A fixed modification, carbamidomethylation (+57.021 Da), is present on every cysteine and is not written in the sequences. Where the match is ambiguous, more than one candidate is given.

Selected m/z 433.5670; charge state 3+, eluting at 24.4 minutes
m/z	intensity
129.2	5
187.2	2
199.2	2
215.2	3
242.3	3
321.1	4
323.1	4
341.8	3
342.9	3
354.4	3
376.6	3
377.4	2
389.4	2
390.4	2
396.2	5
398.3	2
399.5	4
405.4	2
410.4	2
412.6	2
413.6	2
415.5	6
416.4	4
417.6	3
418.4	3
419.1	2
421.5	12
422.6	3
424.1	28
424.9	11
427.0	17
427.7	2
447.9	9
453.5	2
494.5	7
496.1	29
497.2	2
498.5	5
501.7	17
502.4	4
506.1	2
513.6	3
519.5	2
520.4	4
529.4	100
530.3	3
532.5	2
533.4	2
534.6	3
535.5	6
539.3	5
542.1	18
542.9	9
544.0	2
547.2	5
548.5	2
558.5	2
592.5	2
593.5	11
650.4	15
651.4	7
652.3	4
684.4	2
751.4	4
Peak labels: b2 = 242.3; y7++ = 447.9; b4 = 502.4; y8++ = 529.4; y4 = 547.2; y9++ = 593.5; y5 = 684.4
Proposed sequence: LKYPLHENER
Probability correct: 0.99
PTMs: none
Calculated mass: 1297.6779 Da
Precursor mass error: +1.0 ppm
Cleavages seen: 6 of 9
Neutral mass: 1297.679 Da

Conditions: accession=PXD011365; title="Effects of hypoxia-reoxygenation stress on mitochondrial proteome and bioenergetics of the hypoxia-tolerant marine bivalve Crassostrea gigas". This sample is of Magallana gigas origin. Conditions of this sample: material: gill mitochondria; extract: phosphoprotein-enriched mitochondrial proteins. Proteins were subjected to digestion with trypsin. Fragmentation technique: CID. The fragment scans are low resolution (about ±0.5 m/z).